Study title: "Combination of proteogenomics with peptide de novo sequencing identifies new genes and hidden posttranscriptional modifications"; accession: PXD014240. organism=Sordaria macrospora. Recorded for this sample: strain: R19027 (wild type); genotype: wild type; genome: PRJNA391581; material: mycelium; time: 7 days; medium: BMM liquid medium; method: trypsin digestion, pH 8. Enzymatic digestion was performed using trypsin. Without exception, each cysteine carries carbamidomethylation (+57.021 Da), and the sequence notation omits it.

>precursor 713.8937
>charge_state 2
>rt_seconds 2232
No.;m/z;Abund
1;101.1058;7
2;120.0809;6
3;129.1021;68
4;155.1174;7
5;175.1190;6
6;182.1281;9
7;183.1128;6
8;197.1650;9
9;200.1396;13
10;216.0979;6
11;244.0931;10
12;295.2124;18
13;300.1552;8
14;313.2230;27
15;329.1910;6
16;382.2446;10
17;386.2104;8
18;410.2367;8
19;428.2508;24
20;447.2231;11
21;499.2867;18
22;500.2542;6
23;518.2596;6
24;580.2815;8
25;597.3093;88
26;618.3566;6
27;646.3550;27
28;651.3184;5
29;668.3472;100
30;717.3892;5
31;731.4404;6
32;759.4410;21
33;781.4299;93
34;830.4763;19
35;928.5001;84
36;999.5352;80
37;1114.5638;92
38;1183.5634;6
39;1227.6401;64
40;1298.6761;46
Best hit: KAIDAFIAPNGPGR (secure)
Modifications: none; Intensity explained: 88%; Bond coverage: 12 of 13; Measured neutral mass: 1425.773 Da
Interpreted peaks:
* 668.3472 = y7
* 781.4299 = y8
* 1114.5638 = y11
* 597.3093 = y6
* 928.5001 = y9
* 999.5352 = y10
* 1227.6401 = y12
* 1298.6761 = y13
* 646.3550 = b6
* 313.2230 = b3
* 428.2508 = b4
* 759.4410 = b7
* 830.4763 = b8
* 499.2867 = b5
* 295.2124 = b3-H2O
* 200.1396 = b2
* 447.2231 = int(IDAF)
* 182.1281 = b2-H2O
* 386.2104 = y4
* 410.2367 = b4-H2O
* 300.1552 = int(AID)
* 580.2815 = y6-NH3
* 101.1058 = a1
* 500.2542 = y5
* 618.3566 = a6
* 731.4404 = a7
* 120.0809 = imm(F)
* 329.1910 = y3
* 183.1128 = b2-NH3
* 175.1190 = y1
* 651.3184 = y7-NH3